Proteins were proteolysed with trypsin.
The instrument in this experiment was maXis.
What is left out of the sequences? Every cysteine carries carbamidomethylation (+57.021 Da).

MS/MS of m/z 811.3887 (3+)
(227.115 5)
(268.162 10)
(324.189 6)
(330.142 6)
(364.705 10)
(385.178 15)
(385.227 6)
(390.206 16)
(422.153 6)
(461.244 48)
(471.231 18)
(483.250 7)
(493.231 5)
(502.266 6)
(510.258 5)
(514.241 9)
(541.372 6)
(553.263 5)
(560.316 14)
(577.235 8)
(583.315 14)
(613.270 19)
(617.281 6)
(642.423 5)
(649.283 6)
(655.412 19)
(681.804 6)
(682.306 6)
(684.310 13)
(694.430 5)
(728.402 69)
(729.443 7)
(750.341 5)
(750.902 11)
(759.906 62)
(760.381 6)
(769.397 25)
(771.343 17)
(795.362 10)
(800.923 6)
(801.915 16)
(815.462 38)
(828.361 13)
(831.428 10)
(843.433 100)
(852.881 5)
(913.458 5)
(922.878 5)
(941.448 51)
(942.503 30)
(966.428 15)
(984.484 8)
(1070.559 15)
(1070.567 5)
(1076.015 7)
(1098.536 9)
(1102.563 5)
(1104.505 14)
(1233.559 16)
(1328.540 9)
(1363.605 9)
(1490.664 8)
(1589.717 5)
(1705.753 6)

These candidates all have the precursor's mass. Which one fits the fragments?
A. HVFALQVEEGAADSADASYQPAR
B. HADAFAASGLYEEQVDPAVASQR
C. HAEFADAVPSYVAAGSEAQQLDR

B, HADAFAASGLYEEQVDPAVASQR. Matched b and y ions per candidate: 1 for A, 22 for B and 0 for C.

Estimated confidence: 0.99
Identified fragments:
390.206 → y3 +SQR
461.244 → y4 +A
560.316 → y5 +V
728.402 → y7 +PA
364.705 → y7^2
843.433 → y8 +D
942.503 → y9 +V
1070.559 → y10 +Q
613.270 → b6
684.310 → b7 +A
771.343 → b8 +S
828.361 → b9 +G
941.448 → b10 +L
471.231 → b10^2
1104.505 → b11 +Y
1233.559 → b12 +E
617.281 → b12^2
681.804 → b13^2 +E
1490.664 → b14 +Q
1589.717 → b15 +V
795.362 → b15^2
852.881 → b16^2 +D
913.458 → a10
422.153 → internal-YEE
682.306 → b13^2 iso1